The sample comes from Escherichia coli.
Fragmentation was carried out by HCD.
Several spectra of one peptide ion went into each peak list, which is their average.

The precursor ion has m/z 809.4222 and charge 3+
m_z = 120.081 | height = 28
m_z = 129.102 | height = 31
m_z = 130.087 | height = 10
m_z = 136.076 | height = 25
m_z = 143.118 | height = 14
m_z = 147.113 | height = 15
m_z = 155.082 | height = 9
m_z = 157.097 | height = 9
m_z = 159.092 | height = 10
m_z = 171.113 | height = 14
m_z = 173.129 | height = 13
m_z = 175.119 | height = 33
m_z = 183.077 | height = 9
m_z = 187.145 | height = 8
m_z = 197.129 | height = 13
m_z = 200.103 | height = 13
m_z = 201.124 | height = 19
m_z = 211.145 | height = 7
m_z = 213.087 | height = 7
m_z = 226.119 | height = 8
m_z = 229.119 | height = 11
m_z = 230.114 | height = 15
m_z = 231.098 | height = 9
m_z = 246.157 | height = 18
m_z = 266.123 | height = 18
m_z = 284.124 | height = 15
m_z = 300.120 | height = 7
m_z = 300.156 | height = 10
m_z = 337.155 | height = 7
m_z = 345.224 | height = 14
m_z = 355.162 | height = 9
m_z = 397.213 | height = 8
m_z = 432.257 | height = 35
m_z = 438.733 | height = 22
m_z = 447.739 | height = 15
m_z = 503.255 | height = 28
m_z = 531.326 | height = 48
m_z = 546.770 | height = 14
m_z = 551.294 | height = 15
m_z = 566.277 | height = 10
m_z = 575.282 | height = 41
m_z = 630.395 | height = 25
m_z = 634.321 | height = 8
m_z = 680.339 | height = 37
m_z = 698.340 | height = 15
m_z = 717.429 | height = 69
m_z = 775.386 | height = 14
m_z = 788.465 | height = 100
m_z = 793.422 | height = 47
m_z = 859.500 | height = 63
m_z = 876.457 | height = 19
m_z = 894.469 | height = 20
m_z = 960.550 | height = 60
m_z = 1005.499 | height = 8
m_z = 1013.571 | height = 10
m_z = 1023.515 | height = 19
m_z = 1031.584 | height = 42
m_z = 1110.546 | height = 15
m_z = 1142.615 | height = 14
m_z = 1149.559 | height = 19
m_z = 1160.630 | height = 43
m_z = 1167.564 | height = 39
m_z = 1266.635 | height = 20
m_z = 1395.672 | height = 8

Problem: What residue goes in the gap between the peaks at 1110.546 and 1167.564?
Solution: Spacing 57.018 -> glycine (G), residue mass 57.021.

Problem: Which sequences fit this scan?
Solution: HQATLELTESGVD[+14.0157]ATAASVVSVAR
Certainty: very high
Alternative assignments: none

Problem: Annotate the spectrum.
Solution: 175.119 is y1, 246.157 is y2, 345.224 is y3, 432.257 is y4, 531.326 is y5, 630.395 is y6, 717.429 is y7, 788.465 is y8, 859.500 is y9, 960.550 is y10, 1031.584 is y11, 1160.630 is y12, 266.123 is b2, 551.294 is b5, 680.339 is b6, 793.422 is b7, 397.213 is b7(2+), 894.469 is b8, 447.739 is b8(2+), 1023.515 is b9, 1110.546 is b10, 1167.564 is b11, 1266.635 is b12, 1395.672 is b13, 698.340 is b13(2+), 1013.571 is y11-H2O, 1142.615 is y12-H2O, 876.457 is b8-H2O, 438.733 is b8-H2O(2+), 1005.499 is b9-H2O, 503.255 is b9-H2O(2+), 546.770 is b10-H2O(2+), 1149.559 is b11-H2O, 575.282 is b11-H2O(2+), 129.102 is internal GV-CO, 143.118 is internal VA-CO, 157.097 is internal GV, 171.113 is internal VA, 200.103 is internal QA, 201.124 is internal VD[+14.0157]-CO, 213.087 is internal TE-H2O, 229.119 is internal VD[+14.0157], 230.114 is internal AAS, 231.098 is internal TE, 300.156 is internal VD[+14.0157]A

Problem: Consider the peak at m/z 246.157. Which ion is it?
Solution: m/z 246.157 is identified as y2, representing the last 2 residues (AR), charge 1+.